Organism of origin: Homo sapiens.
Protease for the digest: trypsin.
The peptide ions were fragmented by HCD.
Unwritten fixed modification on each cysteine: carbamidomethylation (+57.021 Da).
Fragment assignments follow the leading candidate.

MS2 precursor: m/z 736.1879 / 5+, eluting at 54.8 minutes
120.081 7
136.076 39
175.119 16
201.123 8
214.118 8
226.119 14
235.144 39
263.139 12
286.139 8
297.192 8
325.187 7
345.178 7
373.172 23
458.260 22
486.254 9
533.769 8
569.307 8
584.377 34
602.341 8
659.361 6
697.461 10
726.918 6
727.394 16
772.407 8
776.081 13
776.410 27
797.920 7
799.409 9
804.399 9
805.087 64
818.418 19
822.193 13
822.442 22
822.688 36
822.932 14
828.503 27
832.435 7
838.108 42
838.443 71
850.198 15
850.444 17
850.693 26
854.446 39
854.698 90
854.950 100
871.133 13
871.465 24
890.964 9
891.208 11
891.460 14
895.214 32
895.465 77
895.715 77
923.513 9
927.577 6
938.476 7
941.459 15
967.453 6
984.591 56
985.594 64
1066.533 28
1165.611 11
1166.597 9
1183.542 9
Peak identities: {"120.081": "F immonium", "136.076": "Y immonium", "175.119": "y1+", "235.144": "a2+", "263.139": "b2+", "533.769": "b9++", "659.361": "y5+", "776.081": "y19+++", "776.410": "y19+++ iso1", "805.087": "y20+++", "838.108": "y21+++", "838.443": "y21+++ iso1", "871.133": "y22+++", "871.465": "y22+++ iso1", "891.460": "b16-H2O++", "938.476": "b8+", "1066.533": "b9+", "1165.611": "b10+"}
Peptide matches:
  VYEVRSFGQVVSFSTLIMWRRGHGPQSFIHR, 0.90
Modifications: none
Molecular formula: C168H254N50O42S
Theoretical neutral mass: 3675.8997 Da
Intensity explained: 30%
Probably mixed in: LSDGIGVMLPQVLK/2 at m/z 735.42, with b2+ 201.123, b4+ 373.172, b5+ 486.254, y5+ 584.377, y6+ 697.461, y7+ 828.503, y9+ 984.591